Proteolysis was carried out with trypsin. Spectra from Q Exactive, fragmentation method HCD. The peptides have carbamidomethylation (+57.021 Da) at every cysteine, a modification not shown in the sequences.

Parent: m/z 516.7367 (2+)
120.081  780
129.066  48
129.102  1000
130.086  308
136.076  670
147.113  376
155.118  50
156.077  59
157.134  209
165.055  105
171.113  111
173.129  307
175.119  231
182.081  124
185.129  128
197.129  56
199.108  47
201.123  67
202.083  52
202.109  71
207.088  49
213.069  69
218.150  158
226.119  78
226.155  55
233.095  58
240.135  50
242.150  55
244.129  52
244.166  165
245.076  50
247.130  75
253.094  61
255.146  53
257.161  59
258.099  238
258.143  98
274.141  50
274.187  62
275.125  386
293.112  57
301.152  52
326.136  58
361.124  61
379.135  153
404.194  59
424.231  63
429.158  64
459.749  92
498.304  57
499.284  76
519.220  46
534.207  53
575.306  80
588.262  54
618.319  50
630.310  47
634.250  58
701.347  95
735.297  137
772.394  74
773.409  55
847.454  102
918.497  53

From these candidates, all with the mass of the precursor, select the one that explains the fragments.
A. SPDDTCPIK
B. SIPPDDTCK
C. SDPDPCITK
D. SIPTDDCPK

The answer is SIPTDDCPK, option D.

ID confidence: 0.99
Assigned peaks:
m/z 129.10: y1-H2O
m/z 147.11: y1
m/z 130.09: y1-NH3
m/z 173.13: a2
m/z 244.17: y2
m/z 735.30: y6
m/z 201.12: b2
m/z 404.19: y3
m/z 634.25: y5
m/z 226.16: y2-H2O
m/z 519.22: y4